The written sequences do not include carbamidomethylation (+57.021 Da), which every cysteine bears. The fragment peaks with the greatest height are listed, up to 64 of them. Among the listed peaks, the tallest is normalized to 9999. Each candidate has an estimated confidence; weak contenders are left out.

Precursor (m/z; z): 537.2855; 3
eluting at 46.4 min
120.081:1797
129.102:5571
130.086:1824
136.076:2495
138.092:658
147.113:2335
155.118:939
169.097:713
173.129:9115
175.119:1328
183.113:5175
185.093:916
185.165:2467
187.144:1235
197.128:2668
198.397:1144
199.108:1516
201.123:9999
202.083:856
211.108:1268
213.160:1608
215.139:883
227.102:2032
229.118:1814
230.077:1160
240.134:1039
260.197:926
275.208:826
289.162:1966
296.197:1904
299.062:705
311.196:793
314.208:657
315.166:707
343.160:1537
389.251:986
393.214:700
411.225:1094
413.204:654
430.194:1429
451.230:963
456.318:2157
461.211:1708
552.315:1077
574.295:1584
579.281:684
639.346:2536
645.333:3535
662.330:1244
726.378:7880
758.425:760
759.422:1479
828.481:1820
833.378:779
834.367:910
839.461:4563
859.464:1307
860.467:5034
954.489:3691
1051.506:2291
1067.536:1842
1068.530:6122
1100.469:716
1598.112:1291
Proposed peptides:
1. EVISLNDLSSYNKK: 0.99
Chemical formula: C70H116N18O25
Monoisotopic mass: 1608.8359 Da
Mass error: -0.8 ppm
Cleavages seen: 10 of 13
Peak assignments: 201.123 -> a2, 726.378 -> y6, 1068.530 -> y9, 129.102 -> y1-H2O, 839.461 -> y7, 954.489 -> y8, 639.346 -> y5, 136.076 -> Imm-Y, 147.113 -> y1, 1051.506 -> y9-NH3, 130.086 -> y1-NH3, 229.118 -> b2, 343.160 -> internal LND, 430.194 -> internal SLND, 211.108 -> b2-H2O, 411.225 -> b4-H2O, 552.315 -> y4, 389.251 -> y3, 275.208 -> y2, 315.166 -> internal SLN, 314.208 -> a3
Further peaks fit a co-eluting peptide: VLTIALGDGGR [z=2] - 175.119 -> y1, 213.160 -> b2, 289.162 -> y3, 461.211 -> y5, 574.295 -> y6, 645.333 -> y7, 859.464 -> y9

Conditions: The sample is from Schistosoma mansoni. Experimental condition: material: esophageal fragment; time: adult, 45 days after mouse infection. enzyme=trypsin.